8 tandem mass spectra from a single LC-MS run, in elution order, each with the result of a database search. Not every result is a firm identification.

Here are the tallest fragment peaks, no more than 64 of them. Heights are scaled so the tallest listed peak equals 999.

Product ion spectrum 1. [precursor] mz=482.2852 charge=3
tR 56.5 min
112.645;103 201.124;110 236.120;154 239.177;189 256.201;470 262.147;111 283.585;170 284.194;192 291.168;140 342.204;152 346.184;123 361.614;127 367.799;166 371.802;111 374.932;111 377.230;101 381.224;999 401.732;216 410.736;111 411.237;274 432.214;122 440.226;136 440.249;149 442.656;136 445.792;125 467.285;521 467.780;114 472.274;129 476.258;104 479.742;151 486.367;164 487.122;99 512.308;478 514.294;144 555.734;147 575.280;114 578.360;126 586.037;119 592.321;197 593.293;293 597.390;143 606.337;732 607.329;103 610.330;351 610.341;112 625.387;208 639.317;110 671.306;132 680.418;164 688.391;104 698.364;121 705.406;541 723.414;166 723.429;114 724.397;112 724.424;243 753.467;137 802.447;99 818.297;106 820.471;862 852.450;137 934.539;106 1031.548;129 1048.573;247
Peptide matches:
1. (+57.02)-LLLDIPLQTPHK [75%]
2. none of these [25%]
Identified fragments:
112.645;103[unknown] 201.124;110[unknown] 236.120;154[unknown] 239.177;189[unknown] 256.201;470[a2] 262.147;111[unknown] 283.585;170[unknown] 284.194;192[b2] 291.168;140[unknown] 342.204;152[int(LLD)] 346.184;123[unknown] 361.614;127[unknown] 367.799;166[unknown] 371.802;111[unknown] 374.932;111[unknown] 377.230;101[unknown] 381.224;999[y3] 401.732;216[y7-H2O 2+] 410.736;111[y7 2+] 411.237;274[unknown] 432.214;122[unknown] 440.226;136[unknown] 440.249;149[int(PLQT)] 442.656;136[unknown] 445.792;125[unknown] 467.285;521[y8 2+] 467.780;114[unknown] 472.274;129[unknown] 476.258;104[unknown] 479.742;151[unknown] 486.367;164[unknown] 487.122;99[unknown] 512.308;478[b4] 514.294;144[unknown] 555.734;147[unknown] 575.280;114[unknown] 578.360;126[unknown] 586.037;119[unknown] 592.321;197[y5-H2O] 593.293;293[y5-NH3] 597.390;143[unknown] 606.337;732[unknown] 607.329;103[unknown] 610.330;351[y5] 610.341;112[unknown] 625.387;208[b5] 639.317;110[unknown] 671.306;132[unknown] 680.418;164[unknown] 688.391;104[unknown] 698.364;121[unknown] 705.406;541[y6-H2O] 723.414;166[y6] 723.429;114[unknown] 724.397;112[unknown] 724.424;243[unknown] 753.467;137[unknown] 802.447;99[y7-H2O] 818.297;106[unknown] 820.471;862[y7] 852.450;137[unknown] 934.539;106[unknown] 1031.548;129[y9-NH3] 1048.573;247[y9]

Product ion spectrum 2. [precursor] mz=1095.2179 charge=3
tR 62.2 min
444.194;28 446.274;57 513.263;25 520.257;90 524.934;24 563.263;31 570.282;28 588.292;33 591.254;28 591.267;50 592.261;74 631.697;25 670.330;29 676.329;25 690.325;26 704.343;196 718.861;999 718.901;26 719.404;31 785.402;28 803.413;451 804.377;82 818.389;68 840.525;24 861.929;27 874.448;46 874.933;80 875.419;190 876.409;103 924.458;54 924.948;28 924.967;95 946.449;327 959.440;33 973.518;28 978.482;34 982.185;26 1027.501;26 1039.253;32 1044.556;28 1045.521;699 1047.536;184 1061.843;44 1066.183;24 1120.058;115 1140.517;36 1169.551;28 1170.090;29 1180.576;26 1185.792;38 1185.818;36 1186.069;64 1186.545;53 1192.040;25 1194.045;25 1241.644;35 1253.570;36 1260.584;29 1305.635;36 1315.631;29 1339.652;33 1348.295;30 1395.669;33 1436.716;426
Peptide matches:
1. (+57.02)-VLSSSGSEAAVPSVC(+57.02)FLVPPPNQEAQEAVTR [35%]
2. none of these [65%]
Identified fragments:
444.194;28[int(PSVC(+57.02))] 446.274;57[y4] 513.263;25[b5-H2O] 520.257;90[int(VC(+57.02)FL)] 524.934;24[unknown] 563.263;31[unknown] 570.282;28[b6-H2O] 588.292;33[b6] 591.254;28[unknown] 591.267;50[unknown] 592.261;74[unknown] 631.697;25[unknown] 670.330;29[y12 2+] 676.329;25[unknown] 690.325;26[unknown] 704.343;196[int(PSVC(+57.02)FL)] 718.861;999[y13 2+] 718.901;26[unknown] 719.404;31[unknown] 785.402;28[unknown] 803.413;451[unknown] 804.377;82[b8] 818.389;68[unknown] 840.525;24[unknown] 861.929;27[unknown] 874.448;46[unknown] 874.933;80[unknown] 875.419;190[b9] 876.409;103[unknown] 924.458;54[unknown] 924.948;28[unknown] 924.967;95[unknown] 946.449;327[b10] 959.440;33[unknown] 973.518;28[unknown] 978.482;34[y17 2+] 982.185;26[unknown] 1027.501;26[b11-H2O] 1039.253;32[unknown] 1044.556;28[unknown] 1045.521;699[b11] 1047.536;184[unknown] 1061.843;44[unknown] 1066.183;24[unknown] 1120.058;115[y20 2+] 1140.517;36[unknown] 1169.551;28[unknown] 1170.090;29[unknown] 1180.576;26[unknown] 1185.792;38[unknown] 1185.818;36[unknown] 1186.069;64[unknown] 1186.545;53[unknown] 1192.040;25[unknown] 1194.045;25[unknown] 1241.644;35[unknown] 1253.570;36[unknown] 1260.584;29[unknown] 1305.635;36[unknown] 1315.631;29[unknown] 1339.652;33[y12] 1348.295;30[unknown] 1395.669;33[unknown] 1436.716;426[y13]

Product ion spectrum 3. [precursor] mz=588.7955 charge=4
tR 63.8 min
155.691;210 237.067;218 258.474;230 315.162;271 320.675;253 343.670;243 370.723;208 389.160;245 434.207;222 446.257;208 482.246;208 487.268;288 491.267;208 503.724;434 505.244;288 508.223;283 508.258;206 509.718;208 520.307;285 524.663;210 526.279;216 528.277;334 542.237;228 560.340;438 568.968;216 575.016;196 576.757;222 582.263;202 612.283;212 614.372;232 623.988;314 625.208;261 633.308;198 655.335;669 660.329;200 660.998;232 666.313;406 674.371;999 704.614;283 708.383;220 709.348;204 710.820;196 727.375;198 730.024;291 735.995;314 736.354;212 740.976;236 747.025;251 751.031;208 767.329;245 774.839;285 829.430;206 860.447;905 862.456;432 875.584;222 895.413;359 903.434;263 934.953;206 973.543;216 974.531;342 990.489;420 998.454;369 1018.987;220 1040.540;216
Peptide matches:
1. (+57.02)-LNEQYEHASIHLWDLLEGK [25%]
2. LNEQYEHASIH(+57.02)LWDLLEGK [5%]
3. LNEQYEH(+57.02)ASIHLWDLLEGK [5%]
4. none of these [65%]
Too few site-determining ions to place the modification firmly.
Identified fragments under the best match:
155.691;210[unknown] 237.067;218[unknown] 258.474;230[unknown] 315.162;271[y3-H2O] 320.675;253[unknown] 343.670;243[unknown] 370.723;208[unknown] 389.160;245[unknown] 434.207;222[unknown] 446.257;208[y4] 482.246;208[unknown] 487.268;288[y8 2+] 491.267;208[unknown] 503.724;434[unknown] 505.244;288[unknown] 508.223;283[unknown] 508.258;206[unknown] 509.718;208[unknown] 520.307;285[unknown] 524.663;210[unknown] 526.279;216[unknown] 528.277;334[unknown] 542.237;228[unknown] 560.340;438[unknown] 568.968;216[unknown] 575.016;196[unknown] 576.757;222[unknown] 582.263;202[unknown] 612.283;212[unknown] 614.372;232[unknown] 623.988;314[unknown] 625.208;261[unknown] 633.308;198[unknown] 655.335;669[unknown] 660.329;200[unknown] 660.998;232[unknown] 666.313;406[unknown] 674.371;999[y6] 704.614;283[unknown] 708.383;220[unknown] 709.348;204[unknown] 710.820;196[unknown] 727.375;198[unknown] 730.024;291[unknown] 735.995;314[unknown] 736.354;212[unknown] 740.976;236[unknown] 747.025;251[unknown] 751.031;208[unknown] 767.329;245[unknown] 774.839;285[unknown] 829.430;206[unknown] 860.447;905[y7] 862.456;432[unknown] 875.584;222[unknown] 895.413;359[unknown] 903.434;263[unknown] 934.953;206[unknown] 973.543;216[y8] 974.531;342[unknown] 990.489;420[unknown] 998.454;369[unknown] 1018.987;220[unknown] 1040.540;216[unknown]

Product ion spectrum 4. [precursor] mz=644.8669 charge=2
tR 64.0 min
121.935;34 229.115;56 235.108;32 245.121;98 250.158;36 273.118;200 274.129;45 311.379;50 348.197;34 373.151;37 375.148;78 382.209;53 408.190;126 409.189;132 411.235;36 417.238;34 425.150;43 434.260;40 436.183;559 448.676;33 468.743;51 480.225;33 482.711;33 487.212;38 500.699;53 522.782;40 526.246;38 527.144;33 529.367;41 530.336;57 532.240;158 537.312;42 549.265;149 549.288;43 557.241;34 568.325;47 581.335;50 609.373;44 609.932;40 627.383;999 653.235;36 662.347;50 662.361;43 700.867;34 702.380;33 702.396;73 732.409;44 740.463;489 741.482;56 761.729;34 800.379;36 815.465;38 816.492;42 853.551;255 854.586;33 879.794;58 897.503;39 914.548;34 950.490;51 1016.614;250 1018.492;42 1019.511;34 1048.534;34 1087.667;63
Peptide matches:
1. (+57.02)-SGAYLIPLLER [75%]
2. none of these [25%]
Identified fragments:
121.935;34[unknown] 229.115;56[unknown] 235.108;32[int(AY)] 245.121;98[a3] 250.158;36[unknown] 273.118;200[b3] 274.129;45[unknown] 311.379;50[unknown] 348.197;34[unknown] 373.151;37[unknown] 375.148;78[unknown] 382.209;53[unknown] 408.190;126[a4] 409.189;132[unknown] 411.235;36[unknown] 417.238;34[y3] 425.150;43[unknown] 434.260;40[unknown] 436.183;559[b4] 448.676;33[unknown] 468.743;51[unknown] 480.225;33[unknown] 482.711;33[unknown] 487.212;38[unknown] 500.699;53[unknown] 522.782;40[unknown] 526.246;38[unknown] 527.144;33[unknown] 529.367;41[unknown] 530.336;57[y4] 532.240;158[unknown] 537.312;42[unknown] 549.265;149[b5] 549.288;43[unknown] 557.241;34[unknown] 568.325;47[unknown] 581.335;50[unknown] 609.373;44[y5-H2O] 609.932;40[unknown] 627.383;999[y5] 653.235;36[unknown] 662.347;50[b6] 662.361;43[unknown] 700.867;34[unknown] 702.380;33[unknown] 702.396;73[unknown] 732.409;44[unknown] 740.463;489[y6] 741.482;56[unknown] 761.729;34[unknown] 800.379;36[unknown] 815.465;38[unknown] 816.492;42[unknown] 853.551;255[y7] 854.586;33[unknown] 879.794;58[unknown] 897.503;39[unknown] 914.548;34[unknown] 950.490;51[unknown] 1016.614;250[y8] 1018.492;42[unknown] 1019.511;34[unknown] 1048.534;34[unknown] 1087.667;63[y9]

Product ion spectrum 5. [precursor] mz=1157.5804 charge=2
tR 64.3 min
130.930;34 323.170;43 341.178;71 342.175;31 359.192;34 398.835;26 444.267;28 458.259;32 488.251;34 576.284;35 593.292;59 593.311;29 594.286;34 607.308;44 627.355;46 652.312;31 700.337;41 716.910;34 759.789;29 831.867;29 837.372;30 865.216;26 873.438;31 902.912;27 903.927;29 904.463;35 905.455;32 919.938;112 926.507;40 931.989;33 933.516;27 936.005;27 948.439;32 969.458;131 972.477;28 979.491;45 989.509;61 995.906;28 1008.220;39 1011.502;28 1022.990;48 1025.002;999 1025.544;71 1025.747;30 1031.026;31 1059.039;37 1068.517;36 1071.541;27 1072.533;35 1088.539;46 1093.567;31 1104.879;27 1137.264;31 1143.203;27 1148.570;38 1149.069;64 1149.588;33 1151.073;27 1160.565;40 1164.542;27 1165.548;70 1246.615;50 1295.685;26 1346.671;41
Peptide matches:
1. (+57.02)-SLTFSPDSQLLVTASDDGYIK [40%]
2. none of these [60%]
Identified fragments:
130.930;34[unknown] 323.170;43[unknown] 341.178;71[b3-H2O] 342.175;31[unknown] 359.192;34[b3] 398.835;26[unknown] 444.267;28[unknown] 458.259;32[unknown] 488.251;34[b4-H2O] 576.284;35[unknown] 593.292;59[b5] 593.311;29[unknown] 594.286;34[unknown] 607.308;44[unknown] 627.355;46[unknown] 652.312;31[unknown] 700.337;41[unknown] 716.910;34[unknown] 759.789;29[unknown] 831.867;29[unknown] 837.372;30[unknown] 865.216;26[unknown] 873.438;31[unknown] 902.912;27[unknown] 903.927;29[unknown] 904.463;35[unknown] 905.455;32[unknown] 919.938;112[unknown] 926.507;40[unknown] 931.989;33[unknown] 933.516;27[unknown] 936.005;27[unknown] 948.439;32[unknown] 969.458;131[y9] 972.477;28[unknown] 979.491;45[unknown] 989.509;61[unknown] 995.906;28[unknown] 1008.220;39[unknown] 1011.502;28[unknown] 1022.990;48[unknown] 1025.002;999[unknown] 1025.544;71[unknown] 1025.747;30[unknown] 1031.026;31[unknown] 1059.039;37[unknown] 1068.517;36[y10] 1071.541;27[unknown] 1072.533;35[unknown] 1088.539;46[unknown] 1093.567;31[unknown] 1104.879;27[unknown] 1137.264;31[unknown] 1143.203;27[unknown] 1148.570;38[prec-H2O 2+] 1149.069;64[prec-NH3 2+] 1149.588;33[unknown] 1151.073;27[unknown] 1160.565;40[unknown] 1164.542;27[unknown] 1165.548;70[unknown] 1246.615;50[unknown] 1295.685;26[unknown] 1346.671;41[unknown]

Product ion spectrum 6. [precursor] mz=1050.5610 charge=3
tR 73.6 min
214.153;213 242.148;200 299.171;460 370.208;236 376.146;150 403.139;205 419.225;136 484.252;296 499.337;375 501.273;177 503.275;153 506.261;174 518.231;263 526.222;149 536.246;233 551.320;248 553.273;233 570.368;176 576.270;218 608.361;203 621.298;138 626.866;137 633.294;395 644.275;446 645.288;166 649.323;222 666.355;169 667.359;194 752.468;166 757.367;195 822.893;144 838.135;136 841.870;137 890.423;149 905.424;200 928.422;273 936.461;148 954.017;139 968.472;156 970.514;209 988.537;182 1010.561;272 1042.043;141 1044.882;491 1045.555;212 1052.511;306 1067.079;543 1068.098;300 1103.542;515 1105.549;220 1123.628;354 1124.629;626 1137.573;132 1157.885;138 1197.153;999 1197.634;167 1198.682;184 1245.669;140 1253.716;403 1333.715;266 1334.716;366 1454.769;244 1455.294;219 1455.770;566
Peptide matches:
1. (+57.02)-ALGANC(+57.02)IFLNITNSELFILSTTEAPVKR [40%]
2. none of these [60%]
Identified fragments:
214.153;213[a2] 242.148;200[b2] 299.171;460[b3] 370.208;236[b4] 376.146;150[unknown] 403.139;205[int(GANC(+57.02))] 419.225;136[unknown] 484.252;296[b5] 499.337;375[y4] 501.273;177[unknown] 503.275;153[unknown] 506.261;174[unknown] 518.231;263[unknown] 526.222;149[unknown] 536.246;233[unknown] 551.320;248[y10 2+] 553.273;233[unknown] 570.368;176[y5] 576.270;218[unknown] 608.361;203[unknown] 621.298;138[unknown] 626.866;137[unknown] 633.294;395[unknown] 644.275;446[b6] 645.288;166[unknown] 649.323;222[unknown] 666.355;169[unknown] 667.359;194[unknown] 752.468;166[unknown] 757.367;195[b7] 822.893;144[unknown] 838.135;136[unknown] 841.870;137[unknown] 890.423;149[unknown] 905.424;200[unknown] 928.422;273[unknown] 936.461;148[unknown] 954.017;139[unknown] 968.472;156[unknown] 970.514;209[y9-H2O] 988.537;182[y9] 1010.561;272[unknown] 1042.043;141[unknown] 1044.882;491[prec-NH3 3+] 1045.555;212[unknown] 1052.511;306[unknown] 1067.079;543[y19 2+] 1068.098;300[unknown] 1103.542;515[unknown] 1105.549;220[unknown] 1123.628;354[y20 2+] 1124.629;626[unknown] 1137.573;132[unknown] 1157.885;138[unknown] 1197.153;999[y21 2+] 1197.634;167[unknown] 1198.682;184[unknown] 1245.669;140[unknown] 1253.716;403[y22 2+] 1333.715;266[y23 2+] 1334.716;366[unknown] 1454.769;244[y26 2+] 1455.294;219[unknown] 1455.770;566[unknown]

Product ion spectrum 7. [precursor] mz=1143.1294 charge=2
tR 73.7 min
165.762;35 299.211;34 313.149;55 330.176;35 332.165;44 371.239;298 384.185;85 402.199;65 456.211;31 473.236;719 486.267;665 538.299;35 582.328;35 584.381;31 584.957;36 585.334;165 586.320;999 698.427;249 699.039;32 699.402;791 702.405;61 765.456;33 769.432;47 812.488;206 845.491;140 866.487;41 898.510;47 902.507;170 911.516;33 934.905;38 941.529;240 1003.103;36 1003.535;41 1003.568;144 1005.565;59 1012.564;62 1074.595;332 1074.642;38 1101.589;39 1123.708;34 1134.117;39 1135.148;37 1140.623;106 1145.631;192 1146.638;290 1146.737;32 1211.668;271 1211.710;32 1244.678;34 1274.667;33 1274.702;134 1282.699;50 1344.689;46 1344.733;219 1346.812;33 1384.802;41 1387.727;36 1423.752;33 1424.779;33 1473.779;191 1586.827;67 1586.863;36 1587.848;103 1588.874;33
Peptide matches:
1. (+57.02)-ATTAALLLEAQAATGFLVDPVR [75%]
2. none of these [25%]
Identified fragments:
165.762;35[unknown] 299.211;34[unknown] 313.149;55[b3-H2O] 330.176;35[unknown] 332.165;44[unknown] 371.239;298[y3] 384.185;85[b4-H2O] 402.199;65[b4] 456.211;31[unknown] 473.236;719[b5] 486.267;665[y4] 538.299;35[unknown] 582.328;35[unknown] 584.381;31[unknown] 584.957;36[unknown] 585.334;165[y5] 586.320;999[b6] 698.427;249[y6] 699.039;32[unknown] 699.402;791[b7] 702.405;61[unknown] 765.456;33[unknown] 769.432;47[unknown] 812.488;206[b8] 845.491;140[y7] 866.487;41[unknown] 898.510;47[y17-NH3 2+] 902.507;170[y8] 911.516;33[unknown] 934.905;38[unknown] 941.529;240[b9] 1003.103;36[unknown] 1003.535;41[unknown] 1003.568;144[y9] 1005.565;59[unknown] 1012.564;62[b10] 1074.595;332[y10] 1074.642;38[unknown] 1101.589;39[unknown] 1123.708;34[unknown] 1134.117;39[prec-H2O 2+] 1135.148;37[unknown] 1140.623;106[b11] 1145.631;192[y11] 1146.638;290[unknown] 1146.737;32[unknown] 1211.668;271[b12] 1211.710;32[unknown] 1244.678;34[unknown] 1274.667;33[unknown] 1274.702;134[unknown] 1282.699;50[b13] 1344.689;46[unknown] 1344.733;219[y13] 1346.812;33[unknown] 1384.802;41[unknown] 1387.727;36[unknown] 1423.752;33[b15-NH3] 1424.779;33[unknown] 1473.779;191[y14] 1586.827;67[unknown] 1586.863;36[y15] 1587.848;103[b16] 1588.874;33[unknown]

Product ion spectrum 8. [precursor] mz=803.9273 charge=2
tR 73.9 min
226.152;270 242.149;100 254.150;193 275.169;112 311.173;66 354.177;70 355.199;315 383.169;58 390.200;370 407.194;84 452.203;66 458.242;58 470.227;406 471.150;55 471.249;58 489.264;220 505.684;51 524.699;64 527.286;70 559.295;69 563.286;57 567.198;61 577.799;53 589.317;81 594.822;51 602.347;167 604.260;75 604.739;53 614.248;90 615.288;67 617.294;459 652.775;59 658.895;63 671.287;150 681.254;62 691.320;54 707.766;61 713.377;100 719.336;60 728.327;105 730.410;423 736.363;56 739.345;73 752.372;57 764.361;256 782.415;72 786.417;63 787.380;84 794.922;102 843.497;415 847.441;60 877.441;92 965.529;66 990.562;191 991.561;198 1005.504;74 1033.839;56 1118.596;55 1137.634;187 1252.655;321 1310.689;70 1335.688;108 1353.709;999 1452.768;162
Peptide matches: no peptide assigned

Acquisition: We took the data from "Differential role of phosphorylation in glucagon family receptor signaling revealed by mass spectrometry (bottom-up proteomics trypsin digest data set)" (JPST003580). Sample source (organism): Homo sapiens. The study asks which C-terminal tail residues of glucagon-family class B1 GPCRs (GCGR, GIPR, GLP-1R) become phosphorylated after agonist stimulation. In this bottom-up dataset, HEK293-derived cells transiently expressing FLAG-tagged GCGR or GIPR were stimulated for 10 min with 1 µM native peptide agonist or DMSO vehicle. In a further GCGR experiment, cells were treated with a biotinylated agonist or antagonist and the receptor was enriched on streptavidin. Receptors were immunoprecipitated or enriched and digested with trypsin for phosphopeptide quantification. Sample details: strain: FreeStyle 293-F; material: cells; treatment: biotinylated GCGR antagonist; dose: 1 µM; time: 10 min. Enzyme: trypsin.